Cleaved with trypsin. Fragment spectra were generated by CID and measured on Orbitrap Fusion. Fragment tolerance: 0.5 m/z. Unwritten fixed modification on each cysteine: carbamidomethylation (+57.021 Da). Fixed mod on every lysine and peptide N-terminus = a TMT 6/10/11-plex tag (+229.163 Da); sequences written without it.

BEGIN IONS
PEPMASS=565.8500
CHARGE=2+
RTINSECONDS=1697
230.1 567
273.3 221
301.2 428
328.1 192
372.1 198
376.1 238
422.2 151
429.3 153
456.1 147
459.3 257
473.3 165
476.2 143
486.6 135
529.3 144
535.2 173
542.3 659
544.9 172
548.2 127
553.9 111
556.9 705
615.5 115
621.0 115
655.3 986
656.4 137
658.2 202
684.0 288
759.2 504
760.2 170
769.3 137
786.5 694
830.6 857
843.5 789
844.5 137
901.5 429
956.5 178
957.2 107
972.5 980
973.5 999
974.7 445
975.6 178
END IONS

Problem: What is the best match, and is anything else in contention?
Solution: AAGLLMGLR, probability 0.99

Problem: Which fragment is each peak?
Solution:
* 476.2 = y4
* 759.2 = y7 +GLL
* 830.6 = y8 +A
* 301.2 = b1 +A
* 372.1 = b2 +A
* 429.3 = b3 +G
* 542.3 = b4 +L
* 655.3 = b5 +L
* 786.5 = b6 +M
* 843.5 = b7 +G
* 956.5 = b8 +L
* 328.1 = y3-NH3
* 273.3 = a1
* 556.9 = p-H2O^2+
* 656.4 = b5 isotope
* 760.2 = y7 isotope
* 844.5 = b7 isotope

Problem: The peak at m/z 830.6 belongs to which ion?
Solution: m/z 830.6 = y8; the last 8 residues (AGLLMGLR), charge 1+.

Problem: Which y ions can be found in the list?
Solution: y4, y7 and y8.

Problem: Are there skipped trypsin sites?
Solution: There are none.

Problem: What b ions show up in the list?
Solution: b1, b2, b3, b4, b5, b6, b7 and b8.